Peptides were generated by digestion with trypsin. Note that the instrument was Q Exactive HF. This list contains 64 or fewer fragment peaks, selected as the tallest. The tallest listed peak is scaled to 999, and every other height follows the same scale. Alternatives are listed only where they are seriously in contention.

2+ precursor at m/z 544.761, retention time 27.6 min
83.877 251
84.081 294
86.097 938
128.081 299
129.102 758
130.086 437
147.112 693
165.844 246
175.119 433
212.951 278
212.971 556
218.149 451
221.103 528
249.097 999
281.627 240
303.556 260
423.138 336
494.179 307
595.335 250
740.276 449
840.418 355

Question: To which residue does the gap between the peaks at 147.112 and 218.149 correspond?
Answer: The match is alanine (A): gap 71.037, residue mass 71.037.

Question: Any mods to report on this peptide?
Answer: Yes, it carries cyclisation to pyroglutamate on the N-terminus and propionamide on C3.

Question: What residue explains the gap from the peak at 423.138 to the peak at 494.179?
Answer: With a residue mass of 71.037, alanine (A) matches the gap of 71.041.

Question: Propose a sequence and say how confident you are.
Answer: {"(pyro)-QHC(pam)AYTIAK": "99%"}

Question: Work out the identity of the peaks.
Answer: 84.081 Imm-K-NH3 | 86.097 Imm-L/I | 129.102 y_1-H2O | 130.086 y_1-NH3 | 147.112 y_1 | 218.149 y_2 | 221.103 a_2 | 249.097 b_2 | 423.138 b_3 | 494.179 b_4 | 740.276 b_6-H2O | 840.418 y_7

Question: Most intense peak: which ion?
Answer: m/z 249.097 is assigned as b_2, that is, the first 2 residues (QH), charge 1+.